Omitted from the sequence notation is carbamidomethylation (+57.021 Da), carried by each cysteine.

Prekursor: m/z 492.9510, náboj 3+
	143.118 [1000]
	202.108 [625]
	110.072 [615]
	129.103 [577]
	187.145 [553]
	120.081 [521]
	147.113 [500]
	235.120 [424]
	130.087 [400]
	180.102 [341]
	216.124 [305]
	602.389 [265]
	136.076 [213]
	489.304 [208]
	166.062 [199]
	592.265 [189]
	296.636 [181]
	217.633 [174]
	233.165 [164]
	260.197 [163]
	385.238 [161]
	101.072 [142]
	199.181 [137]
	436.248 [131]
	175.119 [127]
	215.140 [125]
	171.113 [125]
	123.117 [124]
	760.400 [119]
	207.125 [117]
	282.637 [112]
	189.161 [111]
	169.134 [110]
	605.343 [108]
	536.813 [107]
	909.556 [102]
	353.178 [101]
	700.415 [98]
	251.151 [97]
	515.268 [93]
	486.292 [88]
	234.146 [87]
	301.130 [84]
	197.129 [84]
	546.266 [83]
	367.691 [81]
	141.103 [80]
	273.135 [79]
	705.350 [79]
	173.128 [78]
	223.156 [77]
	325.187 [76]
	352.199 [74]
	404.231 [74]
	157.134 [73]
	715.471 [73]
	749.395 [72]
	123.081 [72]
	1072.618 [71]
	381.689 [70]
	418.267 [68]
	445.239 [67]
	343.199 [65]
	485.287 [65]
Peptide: GLPHYGHILAGTIK (very high, 99%)
Mods: none
Chemical formula: C69H109N19O17
Calculated mass: 1475.8249 Da
Mass error: +4.3 ppm
Share of listed intensity explained: 44%
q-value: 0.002
Protein match: Isoleucine--tRNA ligase, cytoplasmic (IARS1, P41252)
Location: 52-65
Observed mass: 1475.831 Da
Order not shown by the fragments: G1-L2, G6-H7, G11-T12
Assigned peaks: {"y1": 147.113, "y2": 260.197, "y4": 418.267, "y5": 489.304, "y6": 602.389, "y7": 715.471, "y9": 909.556, "y10": 1072.618, "y10++": 536.813, "y11++": 605.343, "y12+++": 436.248, "b2": 171.113, "b7++": 381.689, "y1-H2O": 129.103, "y1-NH3": 130.087, "a2": 143.118, "int(LAGT)": 343.199, "int(PHYGH)": 592.265, "int(PHYGHI)": 705.350, "immonium H": 110.072, "immonium Y": 136.076}

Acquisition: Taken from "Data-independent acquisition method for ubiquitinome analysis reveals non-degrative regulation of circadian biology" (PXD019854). The specimen is from Homo sapiens. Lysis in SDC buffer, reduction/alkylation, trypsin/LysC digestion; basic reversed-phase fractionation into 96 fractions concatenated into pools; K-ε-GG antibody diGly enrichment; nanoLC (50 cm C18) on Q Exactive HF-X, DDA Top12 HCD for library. Conditions of this sample: strain: U2OS; material: cells; treatment: MG132 (proteasome inhibitor); dose: 10 µM; time: 4 h; medium: DMEM with 10% fetal bovine serum; extract: diGly (K-ε-GG) antibody enrichment; fraction: pool P1. The peptides come from proteins digested with trypsin. Fragment ions were generated by HCD.